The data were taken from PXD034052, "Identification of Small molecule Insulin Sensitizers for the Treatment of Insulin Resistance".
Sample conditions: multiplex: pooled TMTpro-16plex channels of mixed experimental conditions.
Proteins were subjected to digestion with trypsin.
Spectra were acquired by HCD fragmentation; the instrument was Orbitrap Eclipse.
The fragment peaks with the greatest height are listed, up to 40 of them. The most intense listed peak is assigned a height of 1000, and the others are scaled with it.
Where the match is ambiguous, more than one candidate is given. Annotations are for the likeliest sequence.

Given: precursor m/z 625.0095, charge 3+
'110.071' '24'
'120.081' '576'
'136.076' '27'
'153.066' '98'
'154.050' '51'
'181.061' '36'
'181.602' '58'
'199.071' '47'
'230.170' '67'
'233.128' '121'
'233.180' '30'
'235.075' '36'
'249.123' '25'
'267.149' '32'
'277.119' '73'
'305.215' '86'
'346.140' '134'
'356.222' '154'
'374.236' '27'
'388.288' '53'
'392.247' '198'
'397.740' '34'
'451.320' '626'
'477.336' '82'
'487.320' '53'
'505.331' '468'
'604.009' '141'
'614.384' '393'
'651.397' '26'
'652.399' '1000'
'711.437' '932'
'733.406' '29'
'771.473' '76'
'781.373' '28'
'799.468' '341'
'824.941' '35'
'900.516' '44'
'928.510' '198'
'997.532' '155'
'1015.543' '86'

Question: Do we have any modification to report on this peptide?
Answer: Yes. Mods: a TMTpro tag on the N-terminus, oxidation on M7 and a TMTpro tag on K10.

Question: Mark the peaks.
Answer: y1 +K[TMTpro] (451.320); y2 +Y (614.384); y3 +P (711.437); y3^2+ (356.222); b1 +[TMTpro]-S (392.247); b2 +I (505.331); b3 +F (652.399); b4 +F (799.468); b5 +E (928.510); b6 +S (1015.543); b2-H2O (487.320); b6-H2O (997.532); a2 (477.336); a4 (771.473); a5 (900.516); internal SM[Oxidation] (235.075); internal FE-CO (249.123); internal FE (277.119); immonium F (120.081); immonium Y (136.076); whole tag (305.215)

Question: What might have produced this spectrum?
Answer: [TMTpro]-SIFFESM[Oxidation]PYK[TMTpro] (99%)

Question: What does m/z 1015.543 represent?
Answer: The peak at m/z 1015.543 is assigned to b6, which represents the first 6 residues (SIFFES), charge 1+.